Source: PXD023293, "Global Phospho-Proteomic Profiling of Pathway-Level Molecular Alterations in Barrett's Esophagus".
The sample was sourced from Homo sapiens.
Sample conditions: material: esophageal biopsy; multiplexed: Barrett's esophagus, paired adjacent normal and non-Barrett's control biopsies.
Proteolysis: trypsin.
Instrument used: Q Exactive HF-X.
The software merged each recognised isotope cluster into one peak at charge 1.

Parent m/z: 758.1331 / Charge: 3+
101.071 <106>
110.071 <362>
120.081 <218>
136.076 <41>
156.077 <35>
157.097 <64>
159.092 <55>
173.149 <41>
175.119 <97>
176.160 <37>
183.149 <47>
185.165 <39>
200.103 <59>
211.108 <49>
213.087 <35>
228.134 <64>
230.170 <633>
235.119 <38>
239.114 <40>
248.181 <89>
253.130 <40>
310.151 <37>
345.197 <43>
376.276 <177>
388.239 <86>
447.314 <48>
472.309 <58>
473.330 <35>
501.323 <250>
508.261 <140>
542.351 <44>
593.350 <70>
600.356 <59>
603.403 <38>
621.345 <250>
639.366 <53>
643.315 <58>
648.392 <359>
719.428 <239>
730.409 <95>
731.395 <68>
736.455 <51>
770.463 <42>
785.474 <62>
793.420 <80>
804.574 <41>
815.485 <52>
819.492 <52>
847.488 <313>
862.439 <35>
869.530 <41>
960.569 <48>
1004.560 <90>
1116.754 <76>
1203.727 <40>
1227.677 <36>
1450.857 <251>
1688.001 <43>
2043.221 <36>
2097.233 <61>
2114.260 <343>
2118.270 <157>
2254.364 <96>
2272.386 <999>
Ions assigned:
- 376.276: y1
- 447.314: y2
- 804.574: y3
- 1116.754: y6
- 1688.001: y11
- 472.309: b2
- 785.474: b5
- 1227.677: b9
- 2272.386: parent
- 101.071: immonium Q
- 230.170: cleaved tag
Leading candidate: NK(tmt)LAELEEALQK(tmt)AK(tmt), probability 90%
PTMs: a TMT 6/10/11-plex tag on K2, a TMT 6/10/11-plex tag on K12 and a TMT 6/10/11-plex tag on K14
Elemental formula: C93[13C]12H181N22[15N]3O29
Calculated mass: 2271.3771 Da
Mass error: +0.2 ppm
Species: Homo sapiens
Measured neutral mass: 2271.377 Da
Stretches of unproven order: N1-K2, A4-E5, L6-E8, L10-Q11